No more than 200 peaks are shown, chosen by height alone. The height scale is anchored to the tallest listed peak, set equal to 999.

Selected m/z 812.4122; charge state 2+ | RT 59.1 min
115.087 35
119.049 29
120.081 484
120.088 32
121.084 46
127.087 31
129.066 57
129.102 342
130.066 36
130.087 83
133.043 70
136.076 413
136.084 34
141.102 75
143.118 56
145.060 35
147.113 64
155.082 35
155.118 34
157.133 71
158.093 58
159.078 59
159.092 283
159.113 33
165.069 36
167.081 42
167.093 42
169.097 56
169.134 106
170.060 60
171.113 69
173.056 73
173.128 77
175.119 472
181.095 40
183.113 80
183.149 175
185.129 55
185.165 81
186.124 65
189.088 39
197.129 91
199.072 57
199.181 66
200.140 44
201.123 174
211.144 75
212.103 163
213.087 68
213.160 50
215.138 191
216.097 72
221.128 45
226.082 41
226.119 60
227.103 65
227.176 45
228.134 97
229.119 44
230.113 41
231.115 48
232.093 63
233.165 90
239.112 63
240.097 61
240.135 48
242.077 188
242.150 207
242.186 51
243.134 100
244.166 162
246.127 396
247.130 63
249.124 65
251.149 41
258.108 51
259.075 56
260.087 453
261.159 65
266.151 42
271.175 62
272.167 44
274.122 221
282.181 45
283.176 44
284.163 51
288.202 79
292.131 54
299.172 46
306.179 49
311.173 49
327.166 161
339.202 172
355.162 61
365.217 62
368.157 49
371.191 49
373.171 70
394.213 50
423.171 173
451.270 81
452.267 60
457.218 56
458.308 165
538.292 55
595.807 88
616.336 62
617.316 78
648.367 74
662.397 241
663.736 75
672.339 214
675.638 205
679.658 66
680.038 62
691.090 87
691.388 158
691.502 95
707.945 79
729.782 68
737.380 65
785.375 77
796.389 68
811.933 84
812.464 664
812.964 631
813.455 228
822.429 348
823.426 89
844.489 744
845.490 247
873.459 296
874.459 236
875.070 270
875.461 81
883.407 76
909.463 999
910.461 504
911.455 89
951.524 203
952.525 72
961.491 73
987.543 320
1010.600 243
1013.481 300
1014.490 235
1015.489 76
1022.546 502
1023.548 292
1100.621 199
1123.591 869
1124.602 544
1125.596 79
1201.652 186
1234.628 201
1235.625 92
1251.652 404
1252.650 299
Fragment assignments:
- 120.081: imm F
- 121.084: imm F M+1
- 133.043: imm C(cam)
- 145.060: a2
- 158.093: y1-NH3
- 173.056: b2
- 175.119: y1
- 232.093: a3
- 242.077: b3-H2O
- 260.087: b3
- 271.175: y2-NH3
- 288.202: y2
- 355.162: b4-H2O
- 373.171: b4
- 458.308: y4
- 662.397: y6
- 822.429: y7
- 823.426: y7 M+1
- 909.463: y8
- 910.461: y8 M+1
- 1022.546: y9
- 1023.548: y9 M+1
- 1123.591: y10
- 1124.602: y10 M+1
- 1125.596: y10 M+2
- 1234.628: y11-NH3
- 1235.625: y11-NH3 M+1
- 1251.652: y11
- 1252.650: y11 M+1
Rank 1: DGSLQTLSC[Carbamidomethyl]GFGILR (99%)
Mods: carbamidomethylation on C9
Mass error: +0.7 ppm
Matched intensity: 35%
Bonds covered: 11 of 14
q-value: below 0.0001
From protein: Nephrocystin-4 (NPHP4, O75161)
Location: 120-134
Precursor neutral mass: 1622.810 Da
Residues whose order the peaks leave open: D1-G2, G10-F11, G12-I13

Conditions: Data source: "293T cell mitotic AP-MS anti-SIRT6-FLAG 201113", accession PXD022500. Organism of origin: Homo sapiens. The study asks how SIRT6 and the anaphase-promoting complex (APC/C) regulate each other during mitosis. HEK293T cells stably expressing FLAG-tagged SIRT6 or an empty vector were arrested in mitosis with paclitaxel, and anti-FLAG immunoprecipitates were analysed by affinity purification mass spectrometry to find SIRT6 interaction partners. The sample: strain: HEK293T; material: cells; treatment: paclitaxel (mitotic arrest); time: mitosis; medium: DMEM with 10% fetal bovine serum; extract: anti-FLAG immunoprecipitation, in-gel digest. Protease: trypsin. MS2 spectra: HCD, acquired on Q Exactive HF.